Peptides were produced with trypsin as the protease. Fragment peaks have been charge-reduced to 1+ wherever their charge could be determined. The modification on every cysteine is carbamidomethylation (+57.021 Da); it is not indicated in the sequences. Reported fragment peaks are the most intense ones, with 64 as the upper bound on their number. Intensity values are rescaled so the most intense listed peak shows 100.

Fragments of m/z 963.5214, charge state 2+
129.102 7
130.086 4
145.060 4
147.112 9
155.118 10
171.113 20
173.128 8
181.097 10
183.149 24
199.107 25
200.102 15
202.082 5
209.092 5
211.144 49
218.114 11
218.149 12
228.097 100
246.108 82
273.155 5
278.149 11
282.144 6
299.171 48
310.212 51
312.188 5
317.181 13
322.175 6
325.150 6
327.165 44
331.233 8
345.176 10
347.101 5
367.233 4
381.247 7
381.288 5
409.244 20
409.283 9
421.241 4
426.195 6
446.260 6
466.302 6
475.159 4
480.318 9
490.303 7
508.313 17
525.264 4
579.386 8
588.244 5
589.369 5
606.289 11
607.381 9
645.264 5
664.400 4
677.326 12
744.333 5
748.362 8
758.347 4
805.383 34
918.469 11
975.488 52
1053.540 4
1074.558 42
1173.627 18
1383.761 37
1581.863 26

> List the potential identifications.
SGTVPTPLVVGLGAACDIAK
Confidence in the match: confident, 99%

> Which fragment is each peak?
* 129.10 = y1-H2O
* 130.09 = y1-NH3
* 145.06 = b2
* 147.11 = y1
* 171.11 = internal-GL
* 181.10 = internal-PT-H2O
* 183.15 = internal-PL-CO
* 199.11 = internal-PT
* 200.10 = internal-GAA
* 211.14 = internal-PL
* 218.11 = a3
* 218.15 = y2
* 228.10 = b3-H2O
* 246.11 = b3
* 299.17 = internal-GLGA
* 310.21 = internal-PLV
* 317.18 = a4
* 327.17 = b4-H2O
* 331.23 = y3
* 345.18 = b4
* 347.10 = internal-ACD
* 409.24 = internal-PTPL
* 409.28 = internal-PLVV
* 446.26 = y4
* 466.30 = internal-PLVVG
* 508.31 = internal-PTPLV
* 525.26 = b6-H2O
* 579.39 = internal-PLVVGL
* 606.29 = y5
* 607.38 = internal-PTPLVV
* 677.33 = y6
* 748.36 = y7
* 805.38 = y8
* 918.47 = y9
* 975.49 = y10
* 1074.56 = y11
* 1173.63 = y12
* 1383.76 = y14
* 1581.86 = y16

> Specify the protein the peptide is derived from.
cysteine desulfurase (LOC118273453, A0A2H1VZL4, Spodoptera frugiperda), residues 292 to 311 (other genes whose proteins hold it: 1).